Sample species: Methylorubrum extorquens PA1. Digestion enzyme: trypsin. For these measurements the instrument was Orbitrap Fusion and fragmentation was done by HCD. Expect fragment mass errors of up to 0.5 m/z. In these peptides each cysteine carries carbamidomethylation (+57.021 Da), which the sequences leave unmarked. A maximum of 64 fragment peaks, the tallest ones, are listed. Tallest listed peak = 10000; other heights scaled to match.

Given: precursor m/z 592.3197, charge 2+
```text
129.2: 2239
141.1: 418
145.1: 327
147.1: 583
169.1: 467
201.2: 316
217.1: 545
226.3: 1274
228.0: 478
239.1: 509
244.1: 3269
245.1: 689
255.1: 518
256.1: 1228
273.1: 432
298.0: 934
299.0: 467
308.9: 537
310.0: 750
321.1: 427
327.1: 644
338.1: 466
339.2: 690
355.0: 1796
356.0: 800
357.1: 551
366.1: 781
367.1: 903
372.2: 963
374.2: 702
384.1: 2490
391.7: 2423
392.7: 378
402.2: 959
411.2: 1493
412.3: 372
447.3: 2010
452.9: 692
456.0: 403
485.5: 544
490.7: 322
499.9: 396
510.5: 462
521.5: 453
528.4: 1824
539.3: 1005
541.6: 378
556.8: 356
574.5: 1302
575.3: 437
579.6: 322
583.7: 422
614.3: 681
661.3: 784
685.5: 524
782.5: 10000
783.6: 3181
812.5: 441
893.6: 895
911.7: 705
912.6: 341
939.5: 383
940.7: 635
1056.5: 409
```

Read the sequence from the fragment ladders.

Neutral precursor mass: 1182.625 Da, from m/z 592.3197 at charge 2+.

Starting from water plus a proton (19.018), the y series reads from the C-terminus:
y1 147.1: +128.1 = K/Q
y2 244.1: +97.0 = P
y3 372.2: +128.1 = K/Q
y4 485.5: +113.3 = L/I
y5 614.3: +128.8 = E
y6 685.5: +71.2 = A
y7 782.5: +97.0 = P
y8 911.7: +129.2 = E
Spacing between the final y ion and MH+: 271.9 = a stretch of undetermined residues

Reading the b ions from the N-terminus, with a proton (1.007) as the start:
b(n) 129.2: +128.2 = maybe K/Q, or A + G; order not shown
b(n) 273.1: +143.9 = maybe G + S; order not shown
b(n) 402.2: +129.1 = E
b(n) 812.5: +410.3 = a stretch of undetermined residues
b(n) 940.7: +128.2 = K/Q
(MH+ - H2O) less the final b ion: 224.9 = maybe K/Q + P; order not shown

The steps fix [128.2 Da][143.9 Da]EPAEL(K/Q)P(K/Q), where a mass stands for residues that they leave open. Any L could be I.

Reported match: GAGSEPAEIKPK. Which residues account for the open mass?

128.2: GA, 128.059 by calculation
143.9: GS, 144.053 by calculation
Peptide mass: 1182.624 Da (calculated).

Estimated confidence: almost certain
Peak identities:
* 129.2 = b2
* 147.1 = y1
* 226.3 = y2-H2O
* 244.1 = y2
* 255.1 = b4-H2O
* 273.1 = b4
* 372.2 = y3
* 374.2 = a5
* 384.1 = b5-H2O
* 391.7 = y7 2+
* 402.2 = b5
* 447.3 = y8-H2O 2+
* 485.5 = y4
* 499.9 = y9 2+
* 528.4 = y10 2+
* 614.3 = y5
* 685.5 = y6
* 782.5 = y7
* 783.6 = y7 13C
* 812.5 = b9
* 893.6 = y8-H2O
* 911.7 = y8
* 940.7 = b10